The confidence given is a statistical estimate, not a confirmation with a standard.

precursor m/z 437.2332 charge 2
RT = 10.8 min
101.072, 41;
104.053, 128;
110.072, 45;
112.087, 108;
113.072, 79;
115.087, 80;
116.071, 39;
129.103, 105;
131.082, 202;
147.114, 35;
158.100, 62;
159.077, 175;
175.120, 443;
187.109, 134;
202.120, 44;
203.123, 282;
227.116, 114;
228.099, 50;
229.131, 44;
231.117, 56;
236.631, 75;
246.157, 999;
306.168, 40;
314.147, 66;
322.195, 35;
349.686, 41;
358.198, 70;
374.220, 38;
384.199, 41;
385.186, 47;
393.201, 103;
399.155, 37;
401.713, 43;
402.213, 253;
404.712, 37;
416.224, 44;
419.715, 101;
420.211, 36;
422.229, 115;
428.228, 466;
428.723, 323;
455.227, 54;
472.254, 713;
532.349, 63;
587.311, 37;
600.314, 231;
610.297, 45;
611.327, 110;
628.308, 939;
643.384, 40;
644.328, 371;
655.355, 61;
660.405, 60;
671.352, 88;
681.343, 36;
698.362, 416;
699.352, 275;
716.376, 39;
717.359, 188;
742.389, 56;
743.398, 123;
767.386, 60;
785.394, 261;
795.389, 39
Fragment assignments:
175.120 y1 +R
246.157 y2 +A
472.254 y4 +PE
236.631 y4^2
358.198 y6^2 +SR
401.713 y7^2 +S
159.077 b2 +AS
402.213 b4 +SR
628.308 b6 +PE
699.352 b7 +A
229.131 y2-NH3
455.227 y4-NH3
611.327 y5-NH3
306.168 y5-NH3^2
698.362 y6-NH3
349.686 y6-NH3^2
785.394 y7-NH3
393.201 y7-NH3^2
228.099 b3-H2O
384.199 b4-H2O
385.186 b4-NH3
610.297 b6-H2O
131.082 a2
374.220 a4
600.314 a6
671.352 a7
428.228 precursor-H2O^2
428.723 precursor-NH3^2
112.087 R-NH3 immonium
Rank 1: ASSRPEAR
Assignment confidence: strong
PTMs: none; Elemental formula: C34H60N14O13; Theoretical neutral mass: 872.4464 Da; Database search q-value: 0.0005; From protein: Small ribosomal subunit protein uS4 (rpsD, A0A8S0XVB0); Position in protein: 111-118; Protein's organism: Acididesulfobacillus acetoxydans; Measured neutral mass: 872.452 Da

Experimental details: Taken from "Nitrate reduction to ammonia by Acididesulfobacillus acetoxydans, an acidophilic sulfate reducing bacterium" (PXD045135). Sample: Acididesulfobacillus acetoxydans. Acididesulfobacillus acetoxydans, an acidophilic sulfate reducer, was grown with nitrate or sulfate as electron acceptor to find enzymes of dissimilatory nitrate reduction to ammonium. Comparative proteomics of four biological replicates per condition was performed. Protease used: trypsin. The mass spectrometer used was Orbitrap Exploris 480, with HCD as the fragmentation method.